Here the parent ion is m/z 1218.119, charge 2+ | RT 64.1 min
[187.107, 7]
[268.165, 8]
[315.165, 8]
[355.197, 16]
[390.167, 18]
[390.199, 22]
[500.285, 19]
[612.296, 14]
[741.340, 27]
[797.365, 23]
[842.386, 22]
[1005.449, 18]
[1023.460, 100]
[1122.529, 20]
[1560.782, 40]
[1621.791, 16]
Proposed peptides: {"VSVQLEASPAFLAVPEKEQETY": "60%", "another sequence or form": "40%"}
Observed mass: 2434.223 Da
Annotated peaks: 797.37 is y6, 1023.46 is y8, 1122.53 is y9, 187.11 is b2, 1005.45 is y8-18, 268.17 is b3-18, 315.17 is internal SVQ, 355.20 is internal PEK, 500.29 is internal PAFLA, 612.30 is internal PEKEQ, 741.34 is internal PEKEQE

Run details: Origin (species): Bos taurus. The sample: strain: TBL20 (BL20 infected with Theileria annulata Hissar); material: extracellular vesicles from culture supernatant; treatment: Theileria annulata infection; time: 12 hours conditioning; medium: RPMI with 20% EV-depleted fetal calf serum; extract: ultracentrifugation EV pellet, tryptic digest. Cleaved with trypsin. Recorded on Q Exactive.